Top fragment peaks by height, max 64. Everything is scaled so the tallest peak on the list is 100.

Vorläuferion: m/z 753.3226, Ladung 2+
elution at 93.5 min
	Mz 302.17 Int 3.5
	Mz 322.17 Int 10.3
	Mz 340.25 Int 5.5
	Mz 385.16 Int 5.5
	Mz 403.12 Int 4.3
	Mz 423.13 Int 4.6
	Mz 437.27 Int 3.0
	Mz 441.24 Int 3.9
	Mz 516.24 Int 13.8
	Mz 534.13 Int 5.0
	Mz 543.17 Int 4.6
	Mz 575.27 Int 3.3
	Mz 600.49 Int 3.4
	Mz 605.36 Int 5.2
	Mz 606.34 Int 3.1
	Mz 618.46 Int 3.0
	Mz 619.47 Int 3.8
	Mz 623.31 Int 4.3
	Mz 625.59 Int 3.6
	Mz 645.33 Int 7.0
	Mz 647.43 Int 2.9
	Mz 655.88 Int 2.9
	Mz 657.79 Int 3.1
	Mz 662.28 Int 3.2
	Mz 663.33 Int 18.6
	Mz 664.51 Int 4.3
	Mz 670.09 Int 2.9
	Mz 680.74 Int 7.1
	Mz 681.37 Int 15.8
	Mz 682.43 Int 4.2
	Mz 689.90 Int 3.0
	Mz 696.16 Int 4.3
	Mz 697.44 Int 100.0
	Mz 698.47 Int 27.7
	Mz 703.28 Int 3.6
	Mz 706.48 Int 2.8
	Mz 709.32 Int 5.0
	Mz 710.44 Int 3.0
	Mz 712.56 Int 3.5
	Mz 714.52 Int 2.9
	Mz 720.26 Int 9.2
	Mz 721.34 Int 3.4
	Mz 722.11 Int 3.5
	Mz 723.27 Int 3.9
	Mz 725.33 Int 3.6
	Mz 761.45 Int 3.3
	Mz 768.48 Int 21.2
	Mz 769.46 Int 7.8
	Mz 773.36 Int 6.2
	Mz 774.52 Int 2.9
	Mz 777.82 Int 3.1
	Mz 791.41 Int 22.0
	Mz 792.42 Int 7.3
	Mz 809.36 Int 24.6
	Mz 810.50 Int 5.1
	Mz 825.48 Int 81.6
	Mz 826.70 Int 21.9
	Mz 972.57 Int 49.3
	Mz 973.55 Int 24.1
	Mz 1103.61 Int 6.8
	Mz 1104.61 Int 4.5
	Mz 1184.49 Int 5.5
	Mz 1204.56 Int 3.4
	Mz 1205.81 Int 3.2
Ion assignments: 322.17 -> y2, 437.27 -> y3, 600.49 -> y4, 697.44 -> y5, 768.48 -> y6, 825.48 -> y7, 972.57 -> y8, 1103.61 -> y9, 1204.56 -> y10, 302.17 -> b3, 681.37 -> b6, 809.36 -> b8, 1184.49 -> b11, 385.16 -> b4-H2O, 516.24 -> b5-H2O, 663.33 -> b6-H2O, 720.26 -> b7-H2O, 791.41 -> b8-H2O, 664.51 -> b6-H2O isotope, 682.43 -> b6 isotope, 698.47 -> y5 isotope, 721.34 -> b7-H2O isotope, 769.46 -> y6 isotope, 792.42 -> b8-H2O isotope, 810.50 -> b8 isotope, 973.55 -> y8 isotope, 1104.61 -> y9 isotope
Rank 1: DGETMFGAPYDFR
Confidence: almost certain
Molecular formula: C67H92N16O22S
Backbone bonds with an ion: 9 of 12
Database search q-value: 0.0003
Precursor neutral mass: 1504.631 Da
Order not fixed by the main ion series: D1-E3, F12-R13

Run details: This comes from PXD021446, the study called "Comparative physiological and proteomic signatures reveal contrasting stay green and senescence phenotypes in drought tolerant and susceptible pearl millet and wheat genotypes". The study covers Triticum aestivum and [Pennisetum] glaucum subsp. monodii. Recorded for this sample: extract: total protein, SDS-PAGE pre-fractionated, in-gel tryptic digest. The peptides result from digestion with trypsin. The fragmentation method was CID, and the measurements were made on LTQ Orbitrap Elite. Fragments were measured at unit resolution, so match them within 0.5 m/z.